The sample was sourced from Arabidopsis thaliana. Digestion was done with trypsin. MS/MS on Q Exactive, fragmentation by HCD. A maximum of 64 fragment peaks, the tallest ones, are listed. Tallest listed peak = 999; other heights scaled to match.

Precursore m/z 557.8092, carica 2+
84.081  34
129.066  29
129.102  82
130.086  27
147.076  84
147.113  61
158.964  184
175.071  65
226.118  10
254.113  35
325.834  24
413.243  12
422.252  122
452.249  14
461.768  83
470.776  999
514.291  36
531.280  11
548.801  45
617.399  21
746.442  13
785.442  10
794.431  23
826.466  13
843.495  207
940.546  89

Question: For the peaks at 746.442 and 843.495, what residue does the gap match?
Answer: That is a gap of 97.053, so it matches proline (P) (residue mass 97.053).

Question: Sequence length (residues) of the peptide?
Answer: Residue count: 10.

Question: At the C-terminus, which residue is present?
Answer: K = lysine.

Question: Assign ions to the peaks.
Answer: 147.113 = y1 +K; 617.399 = y5; 746.442 = y6 +E; 843.495 = y7 +P; 422.252 = y7++; 940.546 = y8 +P; 470.776 = y8++; 514.291 = y9++ +S; 175.071 = b2 +SS; 129.102 = y1-H2O; 130.086 = y1-NH3; 826.466 = y7-NH3; 413.243 = y7-H2O++; 461.768 = y8-H2O++; 254.113 = b3-H2O; 147.076 = a2; 548.801 = parent-H2O++; 452.249 = int. PPEK; 84.081 = imm(K-NH3)

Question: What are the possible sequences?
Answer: SSPPEKITQK [99%]

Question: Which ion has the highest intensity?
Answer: The signal at m/z 470.776 is annotated y8++: the last 8 residues (PPEKITQK), charge 2+.